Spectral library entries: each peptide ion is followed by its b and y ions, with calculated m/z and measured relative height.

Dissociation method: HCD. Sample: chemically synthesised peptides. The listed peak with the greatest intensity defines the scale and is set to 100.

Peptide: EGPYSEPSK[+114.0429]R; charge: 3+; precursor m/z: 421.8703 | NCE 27
```text
301.174; 100 <y4²⁺>
601.342; 85 <y4>
504.289; 27 <y3>
417.257; 10 <y2>
817.416; 7 <y6>
175.119; 6 <y1>
539.270; 6 <y8²⁺>
490.743; 4 <y7²⁺>
534.219; 4 <b5>
730.384; 4 <y5>
409.212; 3 <y6²⁺>
187.071; 1 <b2>
447.187; 1 <b4>
663.262; 1 <b6>
980.480; 1 <y7>
```

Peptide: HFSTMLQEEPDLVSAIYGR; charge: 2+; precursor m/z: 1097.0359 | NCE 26
```text
1090.589; 100 <y10>
285.135; 90 <b2>
1103.483; 73 <b9>
974.440; 49 <b8>
666.357; 46 <y6>
845.397; 45 <b7>
717.339; 43 <b6>
1219.632; 38 <y11>
175.119; 36 <y1>
1476.733; 34 <y13>
878.509; 33 <y8>
232.140; 27 <y2>
1348.674; 25 <y12>
604.255; 14 <b5>
1589.817; 14 <y14>
395.204; 11 <y3>
795.412; 8 <y14²⁺>
```

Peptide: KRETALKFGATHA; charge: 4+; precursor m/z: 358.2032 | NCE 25
```text
456.220; 100 <y5>
603.289; 40 <y6>
434.570; 34 <y12³⁺>
227.114; 31 <y2>
302.148; 26 <y6²⁺>
422.737; 23 <y8²⁺>
458.256; 23 <y9²⁺>
328.162; 20 <y3>
366.195; 20 <y7²⁺>
699.415; 20 <b6>
399.199; 17 <y4>
414.259; 11 <b7²⁺>
350.211; 9 <b6²⁺>
508.780; 9 <y10²⁺>
731.383; 9 <y7>
447.586; 6 <b12³⁺>
586.331; 6 <b5>
602.346; 6 <b11²⁺>
293.669; 3 <b5²⁺>
573.301; 3 <y11²⁺>
```

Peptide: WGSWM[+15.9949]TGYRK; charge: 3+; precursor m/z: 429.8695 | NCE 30
```text
624.346; 100 <y5>
523.299; 84 <y4>
551.261; 51 <y9²⁺>
771.382; 36 <y6>
479.234; 23 <y7²⁺>
147.113; 19 <y1>
386.195; 18 <y6²⁺>
466.277; 18 <y3>
303.214; 16 <y2>
522.750; 15 <y8²⁺>
331.140; 12 <b3>
312.677; 11 <y5²⁺>
244.108; 4 <b2>
262.153; 4 <y4²⁺>
957.461; 3 <y7>
```

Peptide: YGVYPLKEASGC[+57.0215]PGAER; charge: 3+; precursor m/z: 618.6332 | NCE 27
```text
686.338; 100 <y13²⁺>
529.273; 99 <y5>
767.870; 76 <y14²⁺>
320.160; 50 <b3>
221.092; 40 <b2>
265.140; 38 <y5²⁺>
845.914; 28 <y16²⁺>
833.357; 15 <y8>
581.269; 14 <y11²⁺>
746.325; 14 <y7>
432.220; 12 <y4>
817.404; 11 <y15²⁺>
1033.437; 11 <y10>
904.394; 9 <y9>
483.224; 8 <b4>
689.304; 7 <y6>
175.119; 6 <y1>
637.812; 6 <y12²⁺>
345.155; 5 <y6²⁺>
1165.589; 5 <b11>
1021.535; 4 <b9>
1161.532; 4 <y11>
1325.620; 4 <b12>
663.313; 3 <b12²⁺>
693.361; 3 <b6>
1108.567; 3 <b10>
375.199; 2 <y3>
511.271; 2 <b9²⁺>
580.277; 2 <b5>
583.298; 2 <b11²⁺>
950.498; 2 <b8>
417.182; 1 <y8²⁺>
```